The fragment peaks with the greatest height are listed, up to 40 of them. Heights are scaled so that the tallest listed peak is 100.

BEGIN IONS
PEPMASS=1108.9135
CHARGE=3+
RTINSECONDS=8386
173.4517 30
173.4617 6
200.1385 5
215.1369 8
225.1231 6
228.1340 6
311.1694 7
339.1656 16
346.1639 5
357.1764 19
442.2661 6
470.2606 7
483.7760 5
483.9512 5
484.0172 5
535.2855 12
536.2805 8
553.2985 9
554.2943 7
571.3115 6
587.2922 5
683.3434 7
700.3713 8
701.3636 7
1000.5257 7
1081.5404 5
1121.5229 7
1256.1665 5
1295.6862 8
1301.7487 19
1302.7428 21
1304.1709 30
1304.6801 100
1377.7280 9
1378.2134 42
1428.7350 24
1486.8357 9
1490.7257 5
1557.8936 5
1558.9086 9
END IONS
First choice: ELNLTFPETYSEETLAGKPVVFEVTVNAVK
Match confidence: about even
Alternatives: none found
Fragment annotation:
215.14: a2
225.12: b2-H2O
339.17: b3-H2O
357.18: b3
442.27: a4
470.26: b4
553.30: b5-H2O
571.31: b5
700.37: b6-H2O
701.36: b6-NH3
1295.69: y24-NH3(2+)
1301.75: y12
1302.74: y12 M+1
1304.17: y24(2+)
1377.73: y25(2+)
1486.84: y14
1557.89: y15
1558.91: y15 M+1

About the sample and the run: The sample: material: cell lysate; treatment: vehicle (DMSO); time: 4 h. Proteolysis was carried out with trypsin. Instrument: Orbitrap Fusion.